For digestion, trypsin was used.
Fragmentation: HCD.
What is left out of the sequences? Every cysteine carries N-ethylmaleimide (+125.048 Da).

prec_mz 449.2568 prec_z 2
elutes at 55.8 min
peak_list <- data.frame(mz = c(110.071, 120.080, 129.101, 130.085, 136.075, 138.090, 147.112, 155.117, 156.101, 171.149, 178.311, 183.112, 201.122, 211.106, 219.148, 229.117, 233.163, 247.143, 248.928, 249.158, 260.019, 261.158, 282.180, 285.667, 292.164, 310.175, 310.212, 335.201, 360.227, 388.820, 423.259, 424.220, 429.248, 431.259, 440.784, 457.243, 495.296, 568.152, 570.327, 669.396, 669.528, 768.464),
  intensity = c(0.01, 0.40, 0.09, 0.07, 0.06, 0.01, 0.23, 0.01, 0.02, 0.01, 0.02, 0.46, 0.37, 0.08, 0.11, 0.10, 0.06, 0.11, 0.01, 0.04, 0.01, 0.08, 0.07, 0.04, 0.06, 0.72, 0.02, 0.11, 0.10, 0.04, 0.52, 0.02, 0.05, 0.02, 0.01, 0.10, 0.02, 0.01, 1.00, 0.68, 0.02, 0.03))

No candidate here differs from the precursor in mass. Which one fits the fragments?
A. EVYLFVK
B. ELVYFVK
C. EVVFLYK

(C)
Ion matches (b and y): 5 for A, 2 for B and 9 for C.

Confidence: near certain
Fragment assignments:
120.080	Imm-F
129.101	y(1)-H2O
130.085	y(1)-NH3
136.075	Imm-Y
147.112	y(1)
201.122	a(2)
211.106	b(2)-H2O
219.148	int VF-CO
229.117	b(2)
233.163	int FL-CO
247.143	int VF
261.158	int FL
285.667	y(4)++
292.164	y(2)-H2O
310.175	y(2)
335.201	y(5)++
360.227	int VFL
423.259	y(3)
424.220	int FLY
457.243	b(4)-H2O
570.327	y(4)
669.396	y(5)
768.464	y(6)